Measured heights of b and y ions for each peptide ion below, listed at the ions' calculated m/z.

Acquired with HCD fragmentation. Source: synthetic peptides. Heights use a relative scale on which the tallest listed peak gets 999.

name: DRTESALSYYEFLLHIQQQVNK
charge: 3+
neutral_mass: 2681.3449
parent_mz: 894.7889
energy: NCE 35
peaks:
[147.113,483] y1;
[261.156,999] y2;
[272.135,55] b2;
[360.224,304] y3;
[387.193,44] b7^2;
[430.709,84] b8^2;
[488.283,124] y4;
[497.775,455] y8^2;
[502.226,136] b4;
[512.241,47] b9^2;
[554.317,144] y9^2;
[589.258,45] b5;
[593.772,230] b10^2;
[610.859,39] y10^2;
[616.341,212] y5;
[658.294,318] b11^2;
[660.295,236] b6;
[684.393,107] y11^2;
[731.828,192] b12^2;
[744.400,421] y6;
[773.379,415] b7;
[788.370,104] b13^2;
[830.446,72] y13^2;
[857.484,581] y7;
[860.411,581] b8;
[913.441,429] b15^2;
[969.983,253] b16^2;
[994.543,611] y8;
[1023.474,684] b9;
[1034.013,313] b17^2;
[1098.042,264] b18^2;
[1107.627,330] y9;
[1162.071,295] b19^2;
[1186.537,183] b10;
[1220.711,82] y10;
[1315.580,433] b11;
[1367.779,57] y11;
[1462.649,106] b12
//

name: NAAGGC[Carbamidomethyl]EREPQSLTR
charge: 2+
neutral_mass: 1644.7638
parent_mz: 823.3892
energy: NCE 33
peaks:
[175.119,416] y1;
[186.087,393] b2;
[257.124,200] b3;
[493.773,360] y8^2;
[695.331,132] y12^2;
[701.394,999] y6;
[730.849,83] y13^2;
[816.342,133] b8;
[830.437,202] y7;
[945.384,463] b9;
[1257.528,90] b12;
[1370.612,87] b13;
[1471.659,86] b14
//

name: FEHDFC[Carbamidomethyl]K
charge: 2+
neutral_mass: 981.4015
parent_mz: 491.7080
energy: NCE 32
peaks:
[147.113,336] y1;
[277.118,129] b2;
[307.143,158] y2;
[353.652,999] y5^2;
[414.177,96] b3;
[418.174,133] y6^2;
[454.212,235] y3;
[529.204,156] b4;
[569.239,315] y4;
[676.273,89] b5;
[706.298,502] y5;
[835.340,127] y6
//

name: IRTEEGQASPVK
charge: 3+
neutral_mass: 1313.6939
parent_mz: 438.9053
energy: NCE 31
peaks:
[147.113,361] y1;
[215.637,29] y4^2;
[246.181,120] y2;
[250.645,36] b4^2;
[270.192,171] b2;
[315.166,102] b5^2;
[343.234,781] y3;
[343.677,165] b6^2;
[371.240,62] b3;
[407.706,97] b7^2;
[430.266,510] y4;
[443.225,33] b8^2;
[500.283,650] b4;
[501.303,999] y5;
[584.801,32] b11^2;
[629.325,544] b5;
[686.347,523] b6;
[814.405,179] b7;
[815.426,97] y8
//

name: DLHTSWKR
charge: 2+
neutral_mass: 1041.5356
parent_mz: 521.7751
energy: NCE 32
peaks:
[175.119,361] y1;
[229.118,21] b2;
[303.214,38] y2;
[339.190,13] y5^2;
[366.177,349] b3;
[407.720,999] y6^2;
[464.262,301] y7^2;
[467.225,85] b4;
[489.293,72] y3;
[554.257,16] b5;
[576.325,358] y4;
[677.373,848] y5;
[740.336,12] b6;
[814.432,185] y6;
[868.431,17] b7
//

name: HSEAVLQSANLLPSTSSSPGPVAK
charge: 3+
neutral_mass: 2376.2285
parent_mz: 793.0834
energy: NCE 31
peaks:
[147.113,101] y1;
[218.150,50] y2;
[225.098,53] b2;
[319.169,63] b6^2;
[383.198,76] b7^2;
[414.271,34] y4;
[425.178,45] b4;
[426.714,74] b8^2;
[462.233,47] b9^2;
[519.254,123] b10^2;
[524.246,245] b5;
[557.791,304] y12^2;
[568.345,437] y6;
[575.796,732] b11^2;
[614.333,42] y13^2;
[637.330,233] b6;
[655.377,52] y7;
[742.409,93] y8;
[765.389,222] b7;
[829.441,120] y9;
[852.421,88] b8;
[905.453,82] b18^2;
[923.458,139] b9;
[930.489,159] y10;
[1017.521,153] y11;
[1037.501,402] b10;
[1114.574,999] y12;
[1150.585,239] b11;
[1227.658,72] y13;
[1263.669,132] b12
//

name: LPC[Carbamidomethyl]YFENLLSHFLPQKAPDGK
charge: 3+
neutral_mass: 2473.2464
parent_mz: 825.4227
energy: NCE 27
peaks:
[147.113,111] y1;
[204.134,358] y2;
[211.144,273] b2;
[371.175,232] b3;
[416.214,366] y4;
[420.732,133] y8^2;
[487.251,184] y5;
[534.238,78] b4;
[615.346,65] y6;
[619.338,167] y11^2;
[662.854,151] y12^2;
[681.307,63] b5;
[687.829,324] b11^2;
[719.396,109] y13^2;
[761.363,629] b12^2;
[817.905,578] b13^2;
[832.960,135] y15^2;
[840.457,999] y8;
[897.481,292] y16^2;
[953.541,257] y9;
[971.015,467] y17^2;
[1030.027,206] b17^2;
[1052.547,565] y18^2;
[1132.562,774] y19^2;
[1136.067,244] b19^2;
[1181.089,151] y20^2
//

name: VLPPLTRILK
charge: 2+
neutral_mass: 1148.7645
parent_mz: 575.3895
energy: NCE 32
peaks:
[147.113,10] y1;
[213.160,43] b2;
[260.197,2] y2;
[310.213,3] b3;
[372.261,4] y6^2;
[373.281,1] y3;
[420.787,141] y7^2;
[469.313,999] y8^2;
[502.337,1] b9^2;
[525.855,11] y9^2;
[529.382,2] y4;
[630.430,11] y5;
[743.514,23] y6;
[777.498,1] b7;
[840.567,141] y7;
[890.582,1] b8;
[937.619,145] y8;
[1003.666,2] b9
//

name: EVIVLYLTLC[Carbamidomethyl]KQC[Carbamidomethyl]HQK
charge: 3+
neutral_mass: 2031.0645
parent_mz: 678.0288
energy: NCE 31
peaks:
[138.089,15] y2^2;
[147.113,374] y1;
[229.118,565] b2;
[275.171,115] y2;
[342.202,233] b3;
[412.230,84] y3;
[441.271,63] b4;
[494.726,98] y7^2;
[551.268,97] y8^2;
[572.261,131] y4;
[601.792,288] y9^2;
[658.334,489] y10^2;
[700.320,120] y5;
[739.866,837] y11^2;
[796.408,999] y12^2;
[828.414,183] y6;
[845.942,541] y13^2;
[902.484,402] y14^2;
[943.487,26] b15^2;
[988.445,306] y7;
[1101.529,170] y8;
[1202.577,245] y9;
[1315.661,105] y10;
[1478.724,52] y11
//

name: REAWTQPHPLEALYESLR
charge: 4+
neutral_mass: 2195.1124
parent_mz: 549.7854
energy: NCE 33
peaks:
[175.119,117] y1;
[288.203,50] y2;
[334.174,86] y5^2;
[357.188,23] b3;
[375.235,355] y3;
[435.217,5] b7^2;
[490.756,7] y8^2;
[503.746,171] b8^2;
[504.278,546] y4;
[543.267,30] b4;
[552.273,49] b9^2;
[595.824,18] y10^2;
[608.815,168] b10^2;
[644.315,19] b5;
[664.354,9] y11^2;
[667.341,599] y5;
[673.336,662] b11^2;
[708.855,999] b12^2;
[765.397,176] b13^2;
[772.374,105] b6;
[780.425,39] y6;
[846.928,22] b14^2;
[1006.485,232] b8;
[1190.642,9] y10
//

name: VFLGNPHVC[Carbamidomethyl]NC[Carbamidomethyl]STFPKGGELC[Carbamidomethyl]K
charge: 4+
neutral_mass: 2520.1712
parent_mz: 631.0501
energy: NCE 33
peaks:
[147.113,395] y1;
[247.144,627] b2;
[307.143,203] y2;
[420.228,98] y3;
[444.734,380] y8^2;
[518.268,141] y9^2;
[663.313,246] y6;
[664.303,926] y17^3;
[702.317,71] y18^3;
[721.324,539] y19^3;
[759.019,999] y20^3;
[791.408,78] y7;
[808.042,385] y21^3;
[829.360,237] y14^2;
[878.894,213] y15^2;
[888.461,550] y8;
[947.424,122] y16^2;
[995.950,221] y17^2;
[1035.529,89] y9
//

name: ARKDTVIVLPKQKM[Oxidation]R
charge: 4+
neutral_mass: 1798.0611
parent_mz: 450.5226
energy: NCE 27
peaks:
[175.119,69] y1;
[236.137,48] b4^2;
[236.139,48] y5^3;
[286.661,33] b5^2;
[289.658,23] y4^2;
[306.185,16] y7^3;
[339.208,9] y8^3;
[353.705,21] y5^2;
[356.240,29] b3;
[376.902,106] y9^3;
[392.737,142] b7^2;
[402.231,584] y6^2;
[409.925,17] y10^3;
[442.272,84] b8^2;
[443.608,15] y11^3;
[450.249,999] y3;
[458.773,412] y7^2;
[471.267,87] b4;
[498.814,34] b9^2;
[508.308,725] y8^2;
[564.850,764] y9^2;
[572.315,82] b5;
[578.308,51] y4;
[611.388,12] b11^2;
[614.384,54] y10^2;
[664.908,24] y11^2;
[706.403,13] y5;
[739.464,31] b13^2;
[784.468,35] b7;
[803.456,91] y6;
[883.536,17] b8;
[996.620,13] b9
//

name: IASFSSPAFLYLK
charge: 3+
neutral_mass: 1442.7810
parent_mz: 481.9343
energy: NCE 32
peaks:
[147.113,712] y1;
[185.128,835] b2;
[260.197,621] y2;
[423.260,999] y3;
[426.255,256] y7^2;
[536.344,626] y4;
[630.337,152] y11^2;
[683.413,879] y5;
[754.450,922] y6;
[851.503,369] y7;
[1025.567,195] y9
//